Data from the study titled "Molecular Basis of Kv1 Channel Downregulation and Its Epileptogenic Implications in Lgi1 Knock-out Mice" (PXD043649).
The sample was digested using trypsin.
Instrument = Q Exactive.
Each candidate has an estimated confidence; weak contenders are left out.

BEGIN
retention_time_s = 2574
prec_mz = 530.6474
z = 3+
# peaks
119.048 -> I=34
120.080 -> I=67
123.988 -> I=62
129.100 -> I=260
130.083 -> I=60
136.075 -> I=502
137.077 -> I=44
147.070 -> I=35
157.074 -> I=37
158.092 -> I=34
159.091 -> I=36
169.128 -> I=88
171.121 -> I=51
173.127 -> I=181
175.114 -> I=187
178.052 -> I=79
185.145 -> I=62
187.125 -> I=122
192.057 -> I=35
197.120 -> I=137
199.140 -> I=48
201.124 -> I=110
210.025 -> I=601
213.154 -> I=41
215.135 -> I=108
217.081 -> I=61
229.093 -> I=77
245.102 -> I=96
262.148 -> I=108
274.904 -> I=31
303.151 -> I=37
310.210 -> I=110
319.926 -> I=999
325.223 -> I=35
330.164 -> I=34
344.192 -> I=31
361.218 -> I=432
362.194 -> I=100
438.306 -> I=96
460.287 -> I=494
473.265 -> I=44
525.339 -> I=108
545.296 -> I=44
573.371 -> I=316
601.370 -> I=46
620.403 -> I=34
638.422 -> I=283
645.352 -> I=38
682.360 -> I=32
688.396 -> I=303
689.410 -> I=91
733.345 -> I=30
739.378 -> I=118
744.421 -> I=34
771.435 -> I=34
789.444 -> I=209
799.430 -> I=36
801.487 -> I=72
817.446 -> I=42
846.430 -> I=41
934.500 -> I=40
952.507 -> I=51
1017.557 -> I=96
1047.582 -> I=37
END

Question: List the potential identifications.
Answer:
1) SLKPVLYTDLVVSR | 0.99

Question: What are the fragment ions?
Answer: y2 +SR 262.148 | y3 +V 361.218 | y4 +V 460.287 | y5 +L 573.371 | y6 +D 688.396 | y7 +T 789.444 | y8 +Y 952.507 | b2 +SL 201.124 | b5 +KPV 525.339 | b6 +L 638.422 | b7 +Y 801.487 | b9 +TD 1017.557 | y1-NH3 158.092 | y3-NH3 344.192 | y7-H2O 771.435 | y8-H2O 934.500 | y9-H2O 1047.582 | a2 173.127 | internal TD 217.081 | internal PVL 310.210 | internal KPV 325.223 | internal TDL 330.164 | internal LKPV 438.306 | imm(Y) 136.075

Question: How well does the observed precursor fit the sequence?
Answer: m/z (calc) = 530.6469; error = +1.0 ppm.

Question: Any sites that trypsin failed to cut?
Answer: There are none.

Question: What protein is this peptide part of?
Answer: Isoform 2 of PH and SEC7 domain-containing protein 1 (Psd, Q5DTT2-2), residues 44 to 57.

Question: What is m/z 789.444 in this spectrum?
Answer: m/z 789.444 is assigned as y7, that is, the last 7 residues (TDLVVSR), charge 1+.